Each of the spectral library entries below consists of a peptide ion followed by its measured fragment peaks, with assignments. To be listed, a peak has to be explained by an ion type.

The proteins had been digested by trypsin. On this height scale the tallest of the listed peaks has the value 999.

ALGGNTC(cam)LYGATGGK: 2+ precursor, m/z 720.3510
129.1021 999 y1-H2O
130.0862 320 y1-NH3
133.0429 113 immonium C(cam)
136.0755 431 immonium Y
147.1126 375 y1
157.1333 882 a2
185.1280 455 b2
216.0980 89 int NT
242.1485 132 b3
261.1561 154 y3
299.1706 117 b4
330.1407 107 int GGNT
362.2023 430 y4
433.2397 132 y5
490.2603 850 y6
619.7697 95 y13-NH3²⁺
653.3263 570 y7
766.4065 401 y8
926.4337 477 y9
1027.4847 454 y10
1141.5239 130 y11
1198.5505 155 y12
1255.5708 611 y13
Est. probability: 99%

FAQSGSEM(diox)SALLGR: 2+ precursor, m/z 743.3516
101.0712 420 immonium Q
120.0808 702 immonium F
157.1333 79 int AL-CO
171.1131 51 int LG
175.1188 314 y1
185.1285 62 int AL
191.1174 268 a2
198.0868 53 int QS-H2O
199.0712 73 int SE-H2O
200.1027 133 int AQ
216.0975 208 int QS
217.0821 57 int SE
219.1120 292 b2
232.1398 399 y2
345.2238 228 y3
347.1707 68 b3
458.3083 165 y4
616.3766 200 y6
625.2944 317 y12-H2O²⁺
779.4072 297 y7
908.4471 173 y8
995.4882 278 y9
1052.5032 562 y10
1139.5330 999 y11
1250.5681 57 y12-NH3
1267.5964 61 y12
Est. probability: 90%

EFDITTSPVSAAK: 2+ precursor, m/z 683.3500
120.0808 184 immonium F
129.1022 166 y1-H2O
130.0861 76 y1-NH3
147.1126 148 y1
159.0761 58 int SA
169.1330 72 int PV-CO
185.0917 97 int SP
187.1441 41 int IT-CO
197.1280 73 int PV
201.1231 195 y2-NH3
215.1386 78 int IT
218.1495 70 y2
229.1178 58 int DI
249.1230 414 a2
259.1075 327 b2-H2O
263.1020 48 int FD
277.1178 57 b2
284.1592 78 int SPV
289.1861 56 y3
312.1551 58 int DIT-H2O
330.1649 48 int DIT
355.1966 44 int PVSA
374.1340 428 b3-H2O
376.2183 241 y4
392.1445 274 b3
426.2335 55 int PVSAA
477.2332 52 int FDIT
572.3394 417 y6
588.2651 114 b5-H2O
659.3718 296 y7
760.4186 470 y8
861.4661 999 y9
974.5478 155 y10
1089.5779 228 y11
Est. probability: 99%